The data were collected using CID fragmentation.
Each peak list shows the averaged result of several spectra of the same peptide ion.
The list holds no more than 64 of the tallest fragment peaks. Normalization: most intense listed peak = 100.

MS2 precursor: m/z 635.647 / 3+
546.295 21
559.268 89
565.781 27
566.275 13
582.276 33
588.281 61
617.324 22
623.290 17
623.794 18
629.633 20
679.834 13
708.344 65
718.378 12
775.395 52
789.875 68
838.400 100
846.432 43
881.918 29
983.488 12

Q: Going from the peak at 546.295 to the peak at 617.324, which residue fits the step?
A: Subtraction gives 71.029, which matches the residue mass of alanine (A) (71.037).

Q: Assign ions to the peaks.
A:
y6: 546.30
y7: 617.32
y8: 718.38
y9: 775.40
y10: 846.43
y11: 983.49
y13²⁺: 623.29
y14²⁺: 679.83
y15²⁺: 708.34
y16²⁺: 789.88
y17²⁺: 838.40
y17³⁺: 559.27
y18²⁺: 881.92
y18³⁺: 588.28
parent-H2O³⁺: 629.63
y13²⁺ isotope: 623.79

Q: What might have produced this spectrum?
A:
1. AASPYGIDFHAGTAGAVSGR, 99%